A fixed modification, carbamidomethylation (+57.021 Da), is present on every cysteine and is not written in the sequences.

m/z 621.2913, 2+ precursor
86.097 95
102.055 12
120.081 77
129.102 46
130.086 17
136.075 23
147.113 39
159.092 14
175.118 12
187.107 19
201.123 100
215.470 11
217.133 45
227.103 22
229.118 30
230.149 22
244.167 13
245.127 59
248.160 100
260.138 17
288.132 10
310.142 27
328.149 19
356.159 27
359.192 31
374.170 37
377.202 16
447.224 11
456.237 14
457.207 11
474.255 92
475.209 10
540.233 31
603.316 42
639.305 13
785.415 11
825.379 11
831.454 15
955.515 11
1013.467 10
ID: DLTSWVTEM[Dioxidation]K (fairly confident, 90%)
Molecular formula: C53H84N12O20S
Calculated monoisotopic mass: 1240.5646 Da
Matched intensity: 36%
Protein match: Spectrin alpha chain, non-erythrocytic 1 (SPTAN1, Q13813)
Neutral mass: 1240.568 Da
Order not fixed by the main ion series: D1-L2, T3-S4, T7-E8
Annotated peaks: 86.097 [imm(L/I)] | 102.055 [imm(E)] | 129.102 [y1-18] | 130.086 [y1-17] | 147.113 [y1] | 159.092 [imm(W)] | 201.123 [a2] | 229.118 [b2] | 310.142 [y2] | 540.233 [y4] | 639.305 [y5] | 825.379 [y6] | 1013.467 [y8]

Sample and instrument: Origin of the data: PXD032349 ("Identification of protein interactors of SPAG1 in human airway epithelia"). The origin of the sample is Homo sapiens. Digestion protease: trypsin. Spectra were acquired by HCD fragmentation; the instrument was Q Exactive HF.